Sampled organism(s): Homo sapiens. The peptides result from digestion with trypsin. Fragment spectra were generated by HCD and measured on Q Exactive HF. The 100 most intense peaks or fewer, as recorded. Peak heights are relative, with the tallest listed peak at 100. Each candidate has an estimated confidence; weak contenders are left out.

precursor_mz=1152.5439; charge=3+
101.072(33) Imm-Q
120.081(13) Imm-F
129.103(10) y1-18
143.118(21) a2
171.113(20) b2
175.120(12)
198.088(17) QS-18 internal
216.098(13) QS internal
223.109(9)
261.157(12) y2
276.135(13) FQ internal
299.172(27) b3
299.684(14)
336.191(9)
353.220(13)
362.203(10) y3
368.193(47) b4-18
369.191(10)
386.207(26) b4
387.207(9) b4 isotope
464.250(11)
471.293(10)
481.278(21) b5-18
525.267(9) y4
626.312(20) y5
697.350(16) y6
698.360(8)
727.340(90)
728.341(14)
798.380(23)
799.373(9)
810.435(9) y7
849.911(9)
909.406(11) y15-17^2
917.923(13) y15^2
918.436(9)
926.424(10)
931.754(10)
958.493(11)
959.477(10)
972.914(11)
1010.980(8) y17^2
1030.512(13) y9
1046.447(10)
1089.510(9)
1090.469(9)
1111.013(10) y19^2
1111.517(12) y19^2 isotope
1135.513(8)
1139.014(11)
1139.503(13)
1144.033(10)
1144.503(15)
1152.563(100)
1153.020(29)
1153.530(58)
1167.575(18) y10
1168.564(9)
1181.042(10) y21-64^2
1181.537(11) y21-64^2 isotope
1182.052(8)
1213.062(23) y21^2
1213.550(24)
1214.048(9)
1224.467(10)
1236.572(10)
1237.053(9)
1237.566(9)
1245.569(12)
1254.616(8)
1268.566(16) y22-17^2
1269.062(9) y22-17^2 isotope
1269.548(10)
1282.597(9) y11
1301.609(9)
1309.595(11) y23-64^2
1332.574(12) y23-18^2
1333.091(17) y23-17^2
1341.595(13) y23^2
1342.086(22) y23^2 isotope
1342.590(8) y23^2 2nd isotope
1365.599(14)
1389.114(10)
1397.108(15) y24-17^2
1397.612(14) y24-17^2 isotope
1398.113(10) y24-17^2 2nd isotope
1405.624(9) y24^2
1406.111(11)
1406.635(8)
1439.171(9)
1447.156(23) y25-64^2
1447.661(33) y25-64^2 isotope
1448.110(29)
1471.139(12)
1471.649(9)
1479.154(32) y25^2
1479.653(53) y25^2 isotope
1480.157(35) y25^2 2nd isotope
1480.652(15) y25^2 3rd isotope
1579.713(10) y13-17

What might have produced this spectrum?
1. GLQSIFQEQGM(ox)AESVHTWQDHGYLATYTNK, probability 99%

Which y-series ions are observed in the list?
y2, y3, y4, y5, y6, y7, y9, y10, y11, y15, y17, y19, y21, y23, y24 and y25.

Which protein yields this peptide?
Spermine synthase (SMS, P52788), residues 25 to 54.

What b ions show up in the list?
b2, b3 and b4.